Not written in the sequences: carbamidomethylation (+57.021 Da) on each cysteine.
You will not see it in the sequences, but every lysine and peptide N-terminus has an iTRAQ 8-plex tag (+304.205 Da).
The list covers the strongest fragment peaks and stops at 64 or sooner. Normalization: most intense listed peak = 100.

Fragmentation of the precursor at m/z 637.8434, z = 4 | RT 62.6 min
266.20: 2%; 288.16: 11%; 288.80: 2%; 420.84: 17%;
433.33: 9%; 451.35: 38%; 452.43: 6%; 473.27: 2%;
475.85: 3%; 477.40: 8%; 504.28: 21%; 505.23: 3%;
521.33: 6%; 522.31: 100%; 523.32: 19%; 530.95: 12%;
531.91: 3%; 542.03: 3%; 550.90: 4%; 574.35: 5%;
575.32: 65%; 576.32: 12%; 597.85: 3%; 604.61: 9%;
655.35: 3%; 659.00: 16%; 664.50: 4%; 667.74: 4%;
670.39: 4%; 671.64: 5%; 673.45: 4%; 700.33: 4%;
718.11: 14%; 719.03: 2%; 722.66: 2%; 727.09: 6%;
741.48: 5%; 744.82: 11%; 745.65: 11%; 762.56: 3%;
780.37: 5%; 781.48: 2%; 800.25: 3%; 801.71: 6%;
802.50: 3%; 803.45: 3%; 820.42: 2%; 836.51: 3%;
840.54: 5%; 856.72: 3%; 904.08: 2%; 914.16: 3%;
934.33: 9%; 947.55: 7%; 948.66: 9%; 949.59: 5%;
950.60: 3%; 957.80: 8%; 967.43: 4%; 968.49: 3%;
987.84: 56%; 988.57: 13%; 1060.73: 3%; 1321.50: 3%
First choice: QAAP[+15.9949]CVLFFDELDSIAK
Match confidence: more likely than not
Fragment ions:
m/z 522.31: y2
m/z 575.32: b3
m/z 987.84: y14(2+)
m/z 451.35: y1
m/z 504.28: b2
m/z 523.32: y2 M+1
m/z 530.95: b7(2+)
m/z 576.32: b3 M+1
m/z 288.16: b3(2+)
m/z 744.82: y10(2+)
m/z 433.33: b1 or y1-H2O
m/z 604.61: b8(2+)
m/z 948.66: b14-H2O(2+)
m/z 957.80: b14(2+)
m/z 947.55: b6
m/z 452.43: y1 M+1
m/z 670.39: b4-H2O
m/z 505.23: b2 M+1
m/z 597.85: y8(2+)
m/z 475.85: y6(2+)

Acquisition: Source organism: Rattus rattus. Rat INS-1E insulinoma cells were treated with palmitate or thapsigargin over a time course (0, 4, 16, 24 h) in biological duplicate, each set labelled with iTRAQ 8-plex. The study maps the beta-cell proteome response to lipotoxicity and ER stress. Recorded for this sample: material: INS-1E insulinoma cells; strain: INS-1E. The protease used was trypsin. These are CID spectra acquired on LTQ Orbitrap Velos. Fragments were measured at unit resolution, so match them within 0.5 m/z.